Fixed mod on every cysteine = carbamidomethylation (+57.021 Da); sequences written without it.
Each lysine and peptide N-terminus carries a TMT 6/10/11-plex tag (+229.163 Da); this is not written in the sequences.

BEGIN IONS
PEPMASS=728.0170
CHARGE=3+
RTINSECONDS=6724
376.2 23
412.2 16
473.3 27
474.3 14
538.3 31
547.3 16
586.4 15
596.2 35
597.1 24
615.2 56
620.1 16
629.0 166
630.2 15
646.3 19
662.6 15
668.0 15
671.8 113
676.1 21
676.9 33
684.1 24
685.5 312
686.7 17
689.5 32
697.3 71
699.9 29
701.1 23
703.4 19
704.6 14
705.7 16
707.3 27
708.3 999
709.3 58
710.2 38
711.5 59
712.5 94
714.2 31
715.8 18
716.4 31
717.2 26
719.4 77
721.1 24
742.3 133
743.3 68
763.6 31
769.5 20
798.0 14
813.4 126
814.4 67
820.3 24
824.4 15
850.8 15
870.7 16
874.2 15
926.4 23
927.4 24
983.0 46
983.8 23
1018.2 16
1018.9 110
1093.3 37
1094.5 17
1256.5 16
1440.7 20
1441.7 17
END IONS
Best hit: MNEDTGTDYLAPWQLAQ
Estimated probability: 90%
Elemental formula: C93[13C]4H145N22[15N]O32S
Calculated mass: 2181.0251 Da
Error: +1.9 ppm
Explained intensity: 33%
Bonds covered: 8 of 16
Protein match: Prostaglandin reductase 2 (Ptgr2, Q8VDQ1)
Protein positions: 56-72
Cleavage: one end was not made by the enzyme
Peaks accounted for: y6 (742.3), y7 +A (813.4), b4 (719.4), b5 +T (820.3), b8 +GTD (1093.3), b9^2 +Y (629.0), b10^2 +L (685.5), b15^2 (983.0), b16^2 +A (1018.9), b8-H2O^2 (538.3), y6 iso1 (743.3), y7 iso1 (814.4)

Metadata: Source species: Mus musculus. Liver proteomes from male and female mice of 58 Collaborative Cross inbred strains were profiled to study genetic and sex regulation of protein abundance and map protein QTLs. Samples were multiplexed in twelve TMT11plex sets with a pooled reference channel, each fractionated before LC-MS/MS. Sample details: material: liver; strain: Collaborative Cross inbred strains (mixed); mixed: 10 Collaborative Cross mice of both sexes plus pooled reference channel. enzyme=trypsin. Fragment spectra were generated by CID and measured on Orbitrap Fusion Lumos. Fragment tolerance: 0.5 m/z.